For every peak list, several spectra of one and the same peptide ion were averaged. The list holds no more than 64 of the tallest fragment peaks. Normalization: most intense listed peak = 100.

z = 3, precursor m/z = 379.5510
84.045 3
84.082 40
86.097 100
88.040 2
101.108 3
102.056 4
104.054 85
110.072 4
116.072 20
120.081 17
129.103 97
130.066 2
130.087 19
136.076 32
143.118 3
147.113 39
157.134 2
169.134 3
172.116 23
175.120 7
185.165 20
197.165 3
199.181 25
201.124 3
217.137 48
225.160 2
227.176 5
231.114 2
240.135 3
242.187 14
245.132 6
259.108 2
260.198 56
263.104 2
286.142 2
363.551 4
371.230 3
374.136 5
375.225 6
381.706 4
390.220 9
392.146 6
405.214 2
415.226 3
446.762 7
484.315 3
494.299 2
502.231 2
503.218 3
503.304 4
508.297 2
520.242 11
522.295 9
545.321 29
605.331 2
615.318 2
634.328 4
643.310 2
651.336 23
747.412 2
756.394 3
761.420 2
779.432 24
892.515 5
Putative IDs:
1. MLLKEFDLK, confident, 99%
Modified residues: none
Intensity explained: 78%
Backbone bonds with an ion: 8 of 8
Protein: S-adenosylmethionine decarboxylase proenzyme (speD, P0A7F6)
Residues: 217-225
Identified fragments: 86.097 is imm. L/I | 129.103 is y1-H2O | 104.054 is imm. M | 260.198 is y2 | 217.137 is a2 | 84.082 is imm. K-NH3 | 147.113 is y1 | 199.181 is internal-LL-CO | 779.432 is y6 | 651.336 is y5 | 130.087 is y1-NH3 | 120.081 is imm. F | 242.187 is y2-H2O | 520.242 is internal-KEFD | 522.295 is y4 | 390.220 is y6^2+ | 446.762 is y7^2+ | 245.132 is b2 | 375.225 is y3 | 392.146 is internal-EFD | 892.515 is y7 | 227.176 is internal-LL | 374.136 is internal-EFD-H2O | 102.056 is imm. E | 503.304 is y8^2+ | 84.045 is imm. E-H2O | 371.230 is internal-LKE | 484.315 is internal-LLKE | 101.108 is imm. K | 761.420 is y6-H2O | 405.214 is internal-KEF | 263.104 is internal-FD | 88.040 is imm. D | 494.299 is y8-H2O^2+

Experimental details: Origin (species): Escherichia coli. Fragmentation | HCD.